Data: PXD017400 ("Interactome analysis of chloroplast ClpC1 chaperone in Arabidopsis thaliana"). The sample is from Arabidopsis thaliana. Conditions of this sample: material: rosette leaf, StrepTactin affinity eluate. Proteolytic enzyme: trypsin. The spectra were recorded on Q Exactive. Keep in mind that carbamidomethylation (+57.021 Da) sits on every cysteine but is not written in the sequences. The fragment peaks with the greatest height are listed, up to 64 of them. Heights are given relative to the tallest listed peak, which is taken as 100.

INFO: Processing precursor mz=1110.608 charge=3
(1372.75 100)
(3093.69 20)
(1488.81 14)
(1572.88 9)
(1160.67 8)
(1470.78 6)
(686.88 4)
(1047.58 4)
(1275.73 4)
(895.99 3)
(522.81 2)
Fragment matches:
- 1047.58: y10
- 1160.67: y11 +L
- 1372.75: y13 +PD
- 686.88: y13(2+)
- 1572.88: y15 +SL
- 1488.81: b15
- 1470.78: b15-H2O
Proposed sequence: SLQSPALKAFGSLSTPTASLPDLNSSALSSILR
Match probability: 60%
Observed mass: 3328.802 Da